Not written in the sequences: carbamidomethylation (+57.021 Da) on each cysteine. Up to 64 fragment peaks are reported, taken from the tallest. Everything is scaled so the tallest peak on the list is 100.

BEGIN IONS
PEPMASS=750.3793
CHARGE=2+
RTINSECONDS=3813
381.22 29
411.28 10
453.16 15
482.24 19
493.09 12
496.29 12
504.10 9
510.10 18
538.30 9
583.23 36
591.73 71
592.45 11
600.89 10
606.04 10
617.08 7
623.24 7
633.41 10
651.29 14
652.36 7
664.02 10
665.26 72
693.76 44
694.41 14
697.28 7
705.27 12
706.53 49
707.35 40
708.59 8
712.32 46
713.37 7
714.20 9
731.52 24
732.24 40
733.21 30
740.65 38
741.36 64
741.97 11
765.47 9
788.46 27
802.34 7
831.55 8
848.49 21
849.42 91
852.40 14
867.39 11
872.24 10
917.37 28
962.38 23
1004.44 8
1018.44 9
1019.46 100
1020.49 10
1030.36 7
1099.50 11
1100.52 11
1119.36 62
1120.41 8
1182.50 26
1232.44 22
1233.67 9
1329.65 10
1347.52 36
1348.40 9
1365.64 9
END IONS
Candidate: LGFYGLHESDLDK(+6)
Estimated probability: 99%
Calculated mass: 1498.7399 Da | Precursor error: +2.7 ppm | Share of listed intensity explained: 63% | Cleavages seen: 12 of 12 | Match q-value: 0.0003 | Measured neutral mass: 1498.744 Da | Order not shown by the fragments: none
What each peak is:
381.22: y3+
453.16: a4+
496.29: y4+
510.10: y9++ or a5+
538.30: b5+
583.23: y5+
591.73: y10++
623.24: a6+
651.29: b6+
652.36: b6+ M+1
665.26: y11++
693.76: y12++
712.32: y6+
713.37: y6+ M+1
741.36: parent-H2O++
788.46: b7+
849.42: y7+
917.37: b8+
962.38: y8+
1004.44: b9+
1019.46: y9+
1020.49: y9+ M+1
1119.36: b10+
1120.41: b10+ M+1
1182.50: y10+
1232.44: b11+
1329.65: y11+
1347.52: b12+
1348.40: b12+ M+1

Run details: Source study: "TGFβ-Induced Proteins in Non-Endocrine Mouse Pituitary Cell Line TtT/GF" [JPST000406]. The sample originates from Mus musculus. Sample conditions: strain: TtT/GF; material: cultured cells; silac mix: vehicle (light) and SB431542 TGFβ receptor I inhibitor (heavy); fraction: fraction 5. Protease used: trypsin. Acquisition was done on LTQ Orbitrap. The fragment scans are low resolution (about ±0.5 m/z).